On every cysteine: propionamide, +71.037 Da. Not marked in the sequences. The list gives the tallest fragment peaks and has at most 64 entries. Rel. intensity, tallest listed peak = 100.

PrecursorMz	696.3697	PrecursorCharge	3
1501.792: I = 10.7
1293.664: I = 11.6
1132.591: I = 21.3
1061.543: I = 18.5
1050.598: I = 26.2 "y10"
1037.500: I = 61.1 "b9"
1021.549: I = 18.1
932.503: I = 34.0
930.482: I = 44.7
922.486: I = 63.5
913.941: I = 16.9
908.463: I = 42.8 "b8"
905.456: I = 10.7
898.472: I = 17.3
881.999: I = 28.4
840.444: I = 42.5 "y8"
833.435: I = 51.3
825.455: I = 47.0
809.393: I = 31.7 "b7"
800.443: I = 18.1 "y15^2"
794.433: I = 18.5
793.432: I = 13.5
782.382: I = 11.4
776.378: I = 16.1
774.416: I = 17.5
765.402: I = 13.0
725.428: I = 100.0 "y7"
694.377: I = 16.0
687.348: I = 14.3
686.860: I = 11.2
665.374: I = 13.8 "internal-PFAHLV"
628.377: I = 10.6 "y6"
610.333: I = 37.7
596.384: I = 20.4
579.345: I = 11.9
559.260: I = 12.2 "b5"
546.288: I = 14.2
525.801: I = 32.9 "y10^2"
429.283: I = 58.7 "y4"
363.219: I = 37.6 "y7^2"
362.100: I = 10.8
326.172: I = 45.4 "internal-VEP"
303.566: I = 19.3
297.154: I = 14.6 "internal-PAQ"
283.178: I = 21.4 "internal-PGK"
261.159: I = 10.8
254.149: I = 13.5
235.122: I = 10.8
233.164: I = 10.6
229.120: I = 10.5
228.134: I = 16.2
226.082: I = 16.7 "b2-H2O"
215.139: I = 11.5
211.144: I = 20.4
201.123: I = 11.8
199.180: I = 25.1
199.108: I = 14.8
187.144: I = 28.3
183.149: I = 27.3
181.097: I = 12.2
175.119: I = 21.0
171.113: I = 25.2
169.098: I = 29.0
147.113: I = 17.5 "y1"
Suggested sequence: (+42.01)-SNPFAHLVEPLDPAQPGKK (99%)
Formula: C95H147N25O28
Precursor mass error: +1.2 ppm
Share of listed intensity explained: 39%
Cleavages seen: 10 of 18
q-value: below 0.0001
Protein: Cytoplasmic aconitate hydratase (ACO1, Q0VCU1)
Position in protein: 2-20
Neutral mass: 2086.087 Da
Order not fixed by the main ion series: S1-F4, H6-L7, P10-L11, A14-Q15, P16-K18

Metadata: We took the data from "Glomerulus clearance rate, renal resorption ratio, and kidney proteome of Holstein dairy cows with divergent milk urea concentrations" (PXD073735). The sample material stems from Bos taurus. Sample conditions: strain: German Holstein; material: kidney cortex and medulla; medium: total mixed ration, 15% crude protein. The proteins were cleaved with trypsin. The mass spectrometer was Q Exactive HF.